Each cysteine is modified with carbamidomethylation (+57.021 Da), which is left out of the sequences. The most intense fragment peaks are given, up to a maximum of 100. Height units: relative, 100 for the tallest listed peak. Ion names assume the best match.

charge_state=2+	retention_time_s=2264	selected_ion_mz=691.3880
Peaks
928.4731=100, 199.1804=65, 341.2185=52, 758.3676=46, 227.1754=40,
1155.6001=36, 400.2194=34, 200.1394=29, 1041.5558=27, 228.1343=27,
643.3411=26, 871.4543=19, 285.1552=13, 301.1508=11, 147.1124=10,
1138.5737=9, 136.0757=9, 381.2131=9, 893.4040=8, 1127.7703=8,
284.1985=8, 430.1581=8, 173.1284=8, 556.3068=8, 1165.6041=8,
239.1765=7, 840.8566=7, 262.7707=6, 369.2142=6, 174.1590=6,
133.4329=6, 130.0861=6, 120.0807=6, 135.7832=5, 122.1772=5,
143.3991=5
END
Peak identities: 147.1124 (y1), 301.1508 (y3), 400.2194 (y4), 556.3068 (y6), 643.3411 (y7), 758.3676 (y8), 871.4543 (y9), 928.4731 (y10), 1041.5558 (y11), 1155.6001 (y12), 227.1754 (b2), 341.2185 (b3), 130.0861 (y1-NH3), 1138.5737 (y12-NH3), 199.1804 (a2), 200.1394 (internal IN-CO), 228.1343 (internal IN), 284.1985 (internal LGI), 285.1552 (internal NLG)
Proposed peptide: LINLGIDSGVVD[Dehydrated]GK
Confidence in the match: very likely, 85%
Also possible: none
Mass error: +0.1 ppm; Intensity explained: 83%; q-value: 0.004; Organism: Flavobacterium johnsoniae; Measured neutral mass: 1380.761 Da; Residues whose order the peaks leave open: G9-V10, D12-G13

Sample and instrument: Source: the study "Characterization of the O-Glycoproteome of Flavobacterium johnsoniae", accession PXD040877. The material is from Flavobacterium johnsoniae UW101. Proteolysis: trypsin. Instrument | Orbitrap Fusion Lumos.